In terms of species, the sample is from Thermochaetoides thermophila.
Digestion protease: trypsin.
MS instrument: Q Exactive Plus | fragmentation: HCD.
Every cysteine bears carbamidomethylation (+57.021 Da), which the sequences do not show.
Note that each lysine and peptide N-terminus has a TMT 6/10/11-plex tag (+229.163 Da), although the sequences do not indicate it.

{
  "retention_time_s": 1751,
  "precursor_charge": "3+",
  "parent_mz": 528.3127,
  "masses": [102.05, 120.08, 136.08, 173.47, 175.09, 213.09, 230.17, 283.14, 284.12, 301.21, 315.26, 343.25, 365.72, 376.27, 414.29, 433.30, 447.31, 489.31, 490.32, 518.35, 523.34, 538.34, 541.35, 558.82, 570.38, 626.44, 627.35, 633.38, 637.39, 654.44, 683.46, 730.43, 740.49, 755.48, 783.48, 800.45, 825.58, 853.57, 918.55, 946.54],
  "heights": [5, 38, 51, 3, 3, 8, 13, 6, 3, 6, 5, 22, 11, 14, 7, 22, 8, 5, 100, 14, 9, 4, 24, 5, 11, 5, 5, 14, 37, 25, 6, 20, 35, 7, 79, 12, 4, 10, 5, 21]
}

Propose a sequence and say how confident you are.
IPTIEYFGGK
Est. probability: 99%

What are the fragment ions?
490.32 (y3), 783.48 (b5), 136.08 (Y immonium), 120.08 (F immonium), 637.39 (y4), 654.44 (b4), 541.35 (b3), 433.30 (y2), 343.25 (b1), 946.54 (b6), 376.27 (y1), 230.17 (whole tag), 800.45 (y5), 523.34 (b3-18), 755.48 (a5), 626.44 (a4), 315.26 (a1), 918.55 (a6), 102.05 (E immonium)
Likely interfering peptide: VLGALGLPDAAK, charge 3, m/z 528.33; its peaks: 447.31 (y2), 518.35 (y3), 570.38 (b4), 633.38 (y4), 683.46 (b5), 730.43 (y5), 740.49 (b6), 853.57 (b7)